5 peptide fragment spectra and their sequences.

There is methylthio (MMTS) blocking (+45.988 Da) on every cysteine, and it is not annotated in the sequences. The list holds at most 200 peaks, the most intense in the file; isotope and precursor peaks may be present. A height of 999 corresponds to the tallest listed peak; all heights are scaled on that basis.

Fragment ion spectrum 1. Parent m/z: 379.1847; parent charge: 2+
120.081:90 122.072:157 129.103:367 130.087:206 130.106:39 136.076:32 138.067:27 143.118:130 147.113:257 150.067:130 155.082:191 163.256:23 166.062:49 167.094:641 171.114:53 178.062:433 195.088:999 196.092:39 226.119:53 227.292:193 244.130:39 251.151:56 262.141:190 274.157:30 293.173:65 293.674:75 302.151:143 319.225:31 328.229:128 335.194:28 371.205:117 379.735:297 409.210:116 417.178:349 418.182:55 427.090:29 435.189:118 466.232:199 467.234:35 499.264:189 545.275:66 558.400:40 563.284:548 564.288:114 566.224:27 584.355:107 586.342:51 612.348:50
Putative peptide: GHPGFDK [near certain, 99%]
Elemental formula: C34H48N10O10; Share of listed intensity explained: 63%; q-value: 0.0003; Observed mass: 756.355 Da; Stretches of unproven order: G1-H2
Labelled peaks: y1+ +K at 147.113, y2+ +D at 262.141, y3+ +F at 409.210, y4+ +G at 466.232, y5+ +P at 563.284, b2+ +GH at 195.088, y1-H2O+ at 129.103, y1-NH3+ at 130.087, y2-H2O+ at 244.130, y5-H2O+ at 545.275, a2+ at 167.094, int. PG at 155.082, int. PGF at 302.151, int. PGFD at 417.178, immonium F at 120.081, y1-H2O+ iso1 at 130.106, b2+ iso1 at 196.092, int. PGFD iso1 at 418.182, y4+ iso1 at 467.234, y5+ iso1 at 564.288

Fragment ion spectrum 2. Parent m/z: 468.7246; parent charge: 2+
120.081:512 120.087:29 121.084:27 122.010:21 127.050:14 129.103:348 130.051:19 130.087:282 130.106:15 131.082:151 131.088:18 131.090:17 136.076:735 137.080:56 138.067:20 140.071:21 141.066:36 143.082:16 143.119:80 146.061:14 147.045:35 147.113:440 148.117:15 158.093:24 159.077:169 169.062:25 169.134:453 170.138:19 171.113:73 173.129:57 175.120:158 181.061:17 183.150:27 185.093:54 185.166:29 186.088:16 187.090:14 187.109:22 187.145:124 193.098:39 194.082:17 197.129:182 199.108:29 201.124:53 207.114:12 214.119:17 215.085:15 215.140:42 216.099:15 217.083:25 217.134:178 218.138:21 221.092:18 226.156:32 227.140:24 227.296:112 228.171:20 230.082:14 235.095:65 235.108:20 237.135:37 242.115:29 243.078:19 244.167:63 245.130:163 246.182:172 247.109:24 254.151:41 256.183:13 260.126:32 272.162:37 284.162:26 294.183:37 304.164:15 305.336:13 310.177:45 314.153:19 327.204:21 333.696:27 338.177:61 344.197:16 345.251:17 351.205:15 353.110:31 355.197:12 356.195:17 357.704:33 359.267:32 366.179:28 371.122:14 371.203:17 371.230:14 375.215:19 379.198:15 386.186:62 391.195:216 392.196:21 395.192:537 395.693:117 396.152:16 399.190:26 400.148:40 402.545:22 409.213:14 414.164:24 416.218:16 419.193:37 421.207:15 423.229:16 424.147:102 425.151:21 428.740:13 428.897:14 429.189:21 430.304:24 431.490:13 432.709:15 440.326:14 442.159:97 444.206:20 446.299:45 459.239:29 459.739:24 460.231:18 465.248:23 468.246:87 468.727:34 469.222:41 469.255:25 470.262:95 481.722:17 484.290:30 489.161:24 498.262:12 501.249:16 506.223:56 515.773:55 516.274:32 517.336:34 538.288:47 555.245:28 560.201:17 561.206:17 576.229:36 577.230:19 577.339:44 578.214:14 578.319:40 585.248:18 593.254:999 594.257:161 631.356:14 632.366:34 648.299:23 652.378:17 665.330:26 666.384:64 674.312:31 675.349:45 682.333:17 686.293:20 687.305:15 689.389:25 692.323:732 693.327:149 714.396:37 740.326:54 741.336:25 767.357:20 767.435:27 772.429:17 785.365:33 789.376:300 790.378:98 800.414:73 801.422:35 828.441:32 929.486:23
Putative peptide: FPVSDSER [near certain, 99%]
Elemental formula: C40H61N11O15; Share of listed intensity explained: 45%; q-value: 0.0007; Species: Arabidopsis thaliana; Observed mass: 935.435 Da; Stretches of unproven order: none
Labelled peaks: y1+ +R at 175.120, y2+ +E at 304.164, y3+ +S at 391.195, y4+ +D at 506.223, y5+ +S at 593.254, y6+ +V at 692.323, y7+ +P at 789.376, y7++ at 395.192, b2+ +FP at 245.130, b3+ +V at 344.197, y1-NH3+ at 158.093, y5-NH3+ at 576.229, y6-H2O+ at 674.312, y7-H2O++ at 386.186, a2+ at 217.134, p++ at 468.727, int. PV-CO at 169.134, int. VS at 187.109, int. PV at 197.129, int. SE at 217.083, int. PVS at 284.162, int. PVSD at 399.190, immonium F at 120.081, immonium F iso1 at 121.084, int. PV-CO iso1 at 170.138, a2+ iso1 at 218.138, y3+ iso1 at 392.196, y7++ iso1 at 395.693, y5-NH3+ iso1 at 577.230, y5+ iso1 at 594.257, y6+ iso1 at 693.327, y7+ iso1 at 790.378

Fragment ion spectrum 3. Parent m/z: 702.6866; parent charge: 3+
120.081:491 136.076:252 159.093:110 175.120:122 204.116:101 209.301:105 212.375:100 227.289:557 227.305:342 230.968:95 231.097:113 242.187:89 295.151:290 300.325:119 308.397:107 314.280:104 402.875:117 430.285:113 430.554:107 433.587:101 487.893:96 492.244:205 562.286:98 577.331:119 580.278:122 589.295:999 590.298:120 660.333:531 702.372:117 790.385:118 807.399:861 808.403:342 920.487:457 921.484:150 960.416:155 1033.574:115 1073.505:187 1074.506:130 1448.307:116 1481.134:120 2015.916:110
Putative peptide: YGQYLYDGLIIFAPSTER [very likely, 90%]
Elemental formula: C99H144N22O29; Share of listed intensity explained: 64%; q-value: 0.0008; Observed mass: 2105.038 Da; Stretches of unproven order: Y1-G8, S15-E17
Labelled peaks: y1+ +R at 175.120, y4+ +STE at 492.244, y5+ +P at 589.295, y5++ at 295.151, y6+ +A at 660.333, y7+ +F at 807.399, y8+ +I at 920.487, y9+ +I at 1033.574, b8+ at 960.416, b9+ +L at 1073.505, y7-NH3+ at 790.385, int. TE at 231.097, immonium F at 120.081, immonium Y at 136.076, y5+ iso1 at 590.298, y7+ iso1 at 808.403, y8+ iso1 at 921.484, b9+ iso1 at 1074.506

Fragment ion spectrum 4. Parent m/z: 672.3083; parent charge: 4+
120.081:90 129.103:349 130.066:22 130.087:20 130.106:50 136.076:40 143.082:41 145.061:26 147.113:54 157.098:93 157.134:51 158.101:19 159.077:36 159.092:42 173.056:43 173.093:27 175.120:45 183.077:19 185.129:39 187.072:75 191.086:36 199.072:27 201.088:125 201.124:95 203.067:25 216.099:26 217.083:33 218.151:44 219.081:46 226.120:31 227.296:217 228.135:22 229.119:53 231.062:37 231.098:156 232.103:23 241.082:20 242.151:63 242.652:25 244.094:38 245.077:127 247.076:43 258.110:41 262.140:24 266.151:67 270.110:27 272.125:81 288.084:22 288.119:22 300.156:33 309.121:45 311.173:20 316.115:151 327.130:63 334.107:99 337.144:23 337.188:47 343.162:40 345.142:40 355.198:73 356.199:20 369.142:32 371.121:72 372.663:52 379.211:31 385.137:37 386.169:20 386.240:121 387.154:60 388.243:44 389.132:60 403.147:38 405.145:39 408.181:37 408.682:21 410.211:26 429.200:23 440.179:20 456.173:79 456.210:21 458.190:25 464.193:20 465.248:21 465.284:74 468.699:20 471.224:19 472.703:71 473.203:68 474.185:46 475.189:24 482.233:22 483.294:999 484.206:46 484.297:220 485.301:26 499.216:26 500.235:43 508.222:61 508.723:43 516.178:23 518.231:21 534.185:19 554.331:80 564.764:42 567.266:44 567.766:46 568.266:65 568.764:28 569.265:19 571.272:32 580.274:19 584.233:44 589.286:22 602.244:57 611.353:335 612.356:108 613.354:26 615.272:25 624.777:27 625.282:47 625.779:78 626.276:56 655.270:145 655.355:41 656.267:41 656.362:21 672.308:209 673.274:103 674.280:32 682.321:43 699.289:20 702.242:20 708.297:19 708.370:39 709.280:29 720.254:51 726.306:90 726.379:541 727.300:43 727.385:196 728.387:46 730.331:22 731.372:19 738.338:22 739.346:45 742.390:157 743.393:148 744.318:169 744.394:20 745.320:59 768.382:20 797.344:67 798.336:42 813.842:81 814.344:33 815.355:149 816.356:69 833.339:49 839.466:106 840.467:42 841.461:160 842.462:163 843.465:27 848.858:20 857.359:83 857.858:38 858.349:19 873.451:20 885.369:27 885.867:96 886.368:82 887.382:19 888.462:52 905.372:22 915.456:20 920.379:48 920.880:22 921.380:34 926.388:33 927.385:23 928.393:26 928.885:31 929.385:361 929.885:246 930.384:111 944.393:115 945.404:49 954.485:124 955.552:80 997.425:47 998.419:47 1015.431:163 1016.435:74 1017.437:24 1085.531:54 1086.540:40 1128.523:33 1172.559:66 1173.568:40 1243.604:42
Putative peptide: ESQEQAAAEAIADEASMDIDGAPPAAK [near certain, 99%]
Elemental formula: C110H176N30O46S; Share of listed intensity explained: 58%; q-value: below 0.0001; Observed mass: 2685.204 Da; Stretches of unproven order: E1-S2, A12-E14, P24-A25
Labelled peaks: y1+ +K at 147.113, y2+ +A at 218.151, y4+ +PA at 386.240, y5+ +P at 483.294, y5++ at 242.151, y6+ +A at 554.331, y7+ +G at 611.353, y8+ +D at 726.379, y9+ +I at 839.466, y10+ +D at 954.485, y11+ +M at 1085.531, y12+ +S at 1172.559, y13+ +A at 1243.604, b2+ +ES at 217.083, b3+ +Q at 345.142, b4+ +E at 474.185, b5+ +Q at 602.244, b7+ +AA at 744.318, b8+ +A at 815.355, b9+ +E at 944.393, b10+ +A at 1015.431, b11+ +I at 1128.523, y1-H2O+ at 129.103, y1-NH3+ at 130.087, y2-NH3+ at 201.124, y8-H2O+ at 708.370, b2-H2O+ at 199.072, b3-H2O+ at 327.130, b4-H2O+ at 456.173, b5-H2O+ at 584.233, b6-H2O+ at 655.270, b7-H2O+ at 726.306, b8-H2O+ at 797.344, b8-NH3+ at 798.336, b9-H2O+ at 926.388, b10-H2O+ at 997.425, b10-NH3+ at 998.419, p++++ at 672.308, int. AA at 143.082, int. DG-CO at 145.061, int. AI-CO at 157.134, int. AS at 159.077, int. DG at 173.056, int. AE-CO at 173.093, int. AE-H2O at 183.077, int. AI at 185.129, int. AD at 187.072, int. SM-CO at 191.086, int. AE at 201.088, int. SQ at 216.099, int. SM at 219.081, int. GAP at 226.120, int. DI at 229.119, int. DGA at 244.094, int. DE at 245.077, int. MD at 247.076, int. QE at 258.110, int. APP at 266.151, int. EAS-H2O at 270.110, int. AAE at 272.125, int. EAS at 288.119, int. IAD at 300.156, int. ADE at 316.115, int. SMD at 334.107, int. APPA at 337.188, int. AAAE at 343.162, int. QEQ at 386.169, int. ADEA at 387.154, int. DEAS at 403.147, int. ASMD at 405.145, int. IADE at 429.200, int. SQEQ at 473.203, int. MDID at 475.189, y1-H2O+ iso1 at 130.106, y5++ iso1 at 242.652, y5+ iso1 at 484.297, y5+ iso2 at 485.301, y7+ iso1 at 612.356, y7+ iso2 at 613.354, y8+ iso1 at 727.385, y8+ iso2 at 728.387, b7+ iso1 at 745.320, b8+ iso1 at 816.356, y9+ iso1 at 840.467, b9-H2O+ iso1 at 927.385, b9-H2O+ iso2 at 928.393, b9+ iso1 at 945.404, b10+ iso1 at 1016.435, b10+ iso2 at 1017.437, y11+ iso1 at 1086.540, y12+ iso1 at 1173.568

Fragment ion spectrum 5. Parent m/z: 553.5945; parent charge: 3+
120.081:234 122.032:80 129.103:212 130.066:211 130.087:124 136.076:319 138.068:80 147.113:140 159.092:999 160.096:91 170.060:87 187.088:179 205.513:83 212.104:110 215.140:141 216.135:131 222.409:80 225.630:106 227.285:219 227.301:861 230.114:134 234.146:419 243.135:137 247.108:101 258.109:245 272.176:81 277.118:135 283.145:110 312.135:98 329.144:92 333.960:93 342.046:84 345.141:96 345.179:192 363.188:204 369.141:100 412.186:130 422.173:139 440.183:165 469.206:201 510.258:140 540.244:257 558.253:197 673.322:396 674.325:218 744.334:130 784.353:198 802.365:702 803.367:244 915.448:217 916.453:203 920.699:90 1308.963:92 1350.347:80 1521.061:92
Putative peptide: TQDAAAWLEYFESK [near certain, 99%]
Elemental formula: C76H107N17O25; Share of listed intensity explained: 71%; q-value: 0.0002; Observed mass: 1657.762 Da; Stretches of unproven order: T1-Q2
Labelled peaks: y1+ +K at 147.113, y2+ +S at 234.146, y3+ +E at 363.188, y4+ +F at 510.258, y5+ +Y at 673.322, y6+ +E at 802.365, y7+ +L at 915.448, b2+ +TQ at 230.114, b3+ +D at 345.141, b6+ +AAA at 558.253, b7+ +W at 744.334, y1-H2O+ at 129.103, y1-NH3+ at 130.087, y2-H2O+ at 216.135, y3-H2O+ at 345.179, y6-H2O+ at 784.353, b2-H2O+ at 212.104, b5-H2O+ at 469.206, b6-H2O+ at 540.244, int. LE-CO at 215.140, int. LE at 243.135, int. DAA at 258.109, int. FE at 277.118, int. DAAA at 329.144, int. EYF-H2O at 422.173, int. EYF at 440.183, immonium F at 120.081, immonium Y at 136.076, immonium W at 159.092, immonium W iso1 at 160.096, y5+ iso1 at 674.325, y6+ iso1 at 803.367, y7+ iso1 at 916.453

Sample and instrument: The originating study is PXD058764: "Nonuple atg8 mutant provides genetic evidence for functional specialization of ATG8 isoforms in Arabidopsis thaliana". The sample material stems from Arabidopsis thaliana. Sample details: strain: Col-0; material: seedlings, 7-day-old; extract: streptavidin pull-down of biotinylated proteins, on-bead trypsin digest. Proteolysis was carried out with trypsin. Data were collected with HCD fragmentation on Orbitrap Exploris 480.